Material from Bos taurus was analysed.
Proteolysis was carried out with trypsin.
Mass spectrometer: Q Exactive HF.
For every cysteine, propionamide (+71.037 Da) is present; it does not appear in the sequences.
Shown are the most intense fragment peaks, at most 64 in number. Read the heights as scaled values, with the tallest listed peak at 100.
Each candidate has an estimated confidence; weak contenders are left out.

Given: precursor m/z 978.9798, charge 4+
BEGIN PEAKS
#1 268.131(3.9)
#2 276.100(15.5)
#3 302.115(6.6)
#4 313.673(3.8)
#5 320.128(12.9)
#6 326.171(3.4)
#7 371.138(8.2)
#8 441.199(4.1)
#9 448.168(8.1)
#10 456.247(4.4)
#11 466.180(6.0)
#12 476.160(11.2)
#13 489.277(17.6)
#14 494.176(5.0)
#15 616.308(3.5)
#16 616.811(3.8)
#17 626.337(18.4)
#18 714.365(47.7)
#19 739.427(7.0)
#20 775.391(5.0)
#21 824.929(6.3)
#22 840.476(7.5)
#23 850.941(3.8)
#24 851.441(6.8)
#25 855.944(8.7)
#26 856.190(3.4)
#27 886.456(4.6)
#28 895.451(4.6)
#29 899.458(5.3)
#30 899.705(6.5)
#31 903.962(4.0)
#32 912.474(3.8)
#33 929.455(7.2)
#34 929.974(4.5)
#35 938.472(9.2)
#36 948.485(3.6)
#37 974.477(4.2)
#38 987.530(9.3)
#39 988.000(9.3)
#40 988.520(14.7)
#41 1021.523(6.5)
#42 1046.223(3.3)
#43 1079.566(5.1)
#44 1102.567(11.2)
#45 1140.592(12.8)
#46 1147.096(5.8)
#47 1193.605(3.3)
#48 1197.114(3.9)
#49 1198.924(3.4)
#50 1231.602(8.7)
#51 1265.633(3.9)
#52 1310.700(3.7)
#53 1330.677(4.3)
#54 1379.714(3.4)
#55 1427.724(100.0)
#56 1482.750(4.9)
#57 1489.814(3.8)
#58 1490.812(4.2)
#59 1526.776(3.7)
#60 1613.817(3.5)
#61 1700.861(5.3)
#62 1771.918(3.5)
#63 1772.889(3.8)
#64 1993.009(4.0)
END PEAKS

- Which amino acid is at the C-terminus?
  R = arginine.

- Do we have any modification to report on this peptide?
  No modifications to list.

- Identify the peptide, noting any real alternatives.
  * SMTCPSTGLTEDILTHIGNVASSVPVEDFTIHGGLSR (99%)

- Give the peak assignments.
  489.277: y5+, 626.337: y6+, 313.673: y6++, 739.427: y7+, 840.476: y8+, 987.530: y9+, 1102.567: y10+, 1231.602: y11+, 616.308: y11++, 1330.677: y12+, 1427.724: y13+, 714.365: y13++, 1526.776: y14+, 1613.817: y15+, 1700.861: y16+, 850.941: y16++, 1771.918: y17+, 886.456: y17++, 1021.523: y20++, 1197.114: y23++, 1482.750: y28++, 1140.592: y33+++, 320.128: b3+, 494.176: b4+, 302.115: b3-H2O+, 476.160: b4-H2O+, 466.180: a4+, 974.477: prec-H2O++++, 276.100: internal TC, 326.171: internal PVE, 441.199: internal PVED, 456.247: internal PSTGL, 616.811: y11++ M+1, 851.441: y16++ M+1

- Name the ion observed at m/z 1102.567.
  m/z 1102.567 is identified as y10+, representing the last 10 residues (DFTIHGGLSR), charge 1+.

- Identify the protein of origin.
  2-oxoglutarate dehydrogenase complex component E1 (OGDH, Q148N0), residues 601 to 637; it is shared, with other genes numbering 1.

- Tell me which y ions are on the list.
  y5, y6, y7, y8, y9, y10, y11, y12, y13, y14, y15, y16, y17, y20, y23, y28 and y33.

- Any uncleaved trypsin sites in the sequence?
  None were missed.